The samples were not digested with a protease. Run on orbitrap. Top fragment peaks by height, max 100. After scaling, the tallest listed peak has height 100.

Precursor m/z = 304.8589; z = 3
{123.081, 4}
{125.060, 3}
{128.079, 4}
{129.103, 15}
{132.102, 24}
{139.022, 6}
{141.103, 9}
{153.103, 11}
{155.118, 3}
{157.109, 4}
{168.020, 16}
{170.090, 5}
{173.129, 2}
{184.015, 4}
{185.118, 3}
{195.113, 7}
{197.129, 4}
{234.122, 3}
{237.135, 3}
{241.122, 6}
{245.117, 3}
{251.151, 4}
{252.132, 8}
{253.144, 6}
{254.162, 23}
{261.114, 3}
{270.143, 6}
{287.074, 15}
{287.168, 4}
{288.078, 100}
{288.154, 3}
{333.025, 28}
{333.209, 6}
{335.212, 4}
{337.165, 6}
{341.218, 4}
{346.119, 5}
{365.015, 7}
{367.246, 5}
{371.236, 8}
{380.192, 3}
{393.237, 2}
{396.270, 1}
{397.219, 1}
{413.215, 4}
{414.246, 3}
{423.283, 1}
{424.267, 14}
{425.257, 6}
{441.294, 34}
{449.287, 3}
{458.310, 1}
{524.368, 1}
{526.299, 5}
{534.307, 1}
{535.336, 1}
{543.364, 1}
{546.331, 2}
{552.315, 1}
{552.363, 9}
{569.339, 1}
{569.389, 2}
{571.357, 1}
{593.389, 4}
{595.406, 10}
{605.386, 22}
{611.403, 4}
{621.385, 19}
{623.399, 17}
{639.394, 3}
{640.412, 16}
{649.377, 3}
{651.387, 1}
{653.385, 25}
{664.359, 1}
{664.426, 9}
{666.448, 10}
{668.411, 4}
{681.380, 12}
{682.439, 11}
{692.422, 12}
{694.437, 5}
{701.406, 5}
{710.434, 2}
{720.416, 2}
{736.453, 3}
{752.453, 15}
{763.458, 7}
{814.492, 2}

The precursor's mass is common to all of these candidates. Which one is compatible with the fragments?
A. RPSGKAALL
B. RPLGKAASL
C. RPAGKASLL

B, that is, RPLGKAASL. Number of matched b and y ions: 2 for A, 8 for B and 2 for C.

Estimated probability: 0.99
Annotation: 132.10 (y(1)+), 546.33 (y(6)+), 254.16 (b(2)+), 367.25 (b(3)+), 424.27 (b(4)+), 552.36 (b(5)+), 623.40 (b(6)+), 694.44 (b(7)+), 237.14 (b(2)-NH3+), 535.34 (b(5)-NH3+), 605.39 (b(6)-H2O+), 763.46 (b(8)-H2O+), 396.27 (a(4)+), 524.37 (a(5)+), 595.41 (a(6)+)